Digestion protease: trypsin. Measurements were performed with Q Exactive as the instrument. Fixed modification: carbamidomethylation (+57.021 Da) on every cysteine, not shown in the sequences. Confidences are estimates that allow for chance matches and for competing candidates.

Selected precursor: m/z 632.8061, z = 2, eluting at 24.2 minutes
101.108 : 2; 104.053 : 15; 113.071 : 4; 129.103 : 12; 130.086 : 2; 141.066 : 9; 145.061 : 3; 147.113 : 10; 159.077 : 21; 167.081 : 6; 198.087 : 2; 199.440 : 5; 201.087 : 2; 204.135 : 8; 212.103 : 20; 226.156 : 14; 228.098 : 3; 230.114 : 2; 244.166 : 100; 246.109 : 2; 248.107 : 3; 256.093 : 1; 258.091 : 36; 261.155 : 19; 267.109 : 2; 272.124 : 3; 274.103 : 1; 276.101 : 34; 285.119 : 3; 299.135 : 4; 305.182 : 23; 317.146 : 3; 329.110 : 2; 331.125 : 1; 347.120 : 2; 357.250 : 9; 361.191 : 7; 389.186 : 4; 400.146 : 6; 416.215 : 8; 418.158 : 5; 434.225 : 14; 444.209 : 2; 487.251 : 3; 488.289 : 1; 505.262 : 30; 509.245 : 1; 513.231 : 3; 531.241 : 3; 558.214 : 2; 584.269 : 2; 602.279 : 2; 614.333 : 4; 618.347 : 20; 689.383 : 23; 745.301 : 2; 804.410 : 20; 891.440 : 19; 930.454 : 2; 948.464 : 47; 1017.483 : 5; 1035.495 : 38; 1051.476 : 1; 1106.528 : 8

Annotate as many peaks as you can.
- imm. K, 101.108
- y1-H2O, 129.103
- y1-NH3, 130.086
- b2-H2O, 141.066
- internal-SG, 145.061
- y1, 147.113
- b2, 159.077
- internal-AE, 201.087
- y2, 204.135
- b3-H2O, 212.103
- internal-SAS-H2O, 228.098
- b3, 230.114
- internal-SAS, 246.109
- internal-SDA-H2O, 256.093
- internal-SDA, 274.103
- b4-H2O, 299.135
- y3, 305.182
- b4, 317.146
- internal-GSDA, 331.125
- internal-SGSD, 347.120
- y4-H2O, 416.215
- y4, 434.225
- y5-H2O, 487.251
- y5, 505.262
- y11-H2O²⁺, 509.245
- b7-H2O, 558.214
- y6, 618.347
- y7, 689.383
- y8, 804.410
- y9, 891.440
- y10-H2O, 930.454
- y10, 948.464
- y11-H2O, 1017.483
- y11, 1035.495
- y12, 1106.528

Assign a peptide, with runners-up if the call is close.
ASASGSDALAETGK
Assignment confidence: 99%

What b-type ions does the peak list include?
b2, b3 and b4.

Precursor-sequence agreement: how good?
theoretical_mz=632.8044; error=+2.7 ppm.

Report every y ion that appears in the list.
y1, y2, y3, y4, y5, y6, y7, y8, y9, y10, y11 and y12.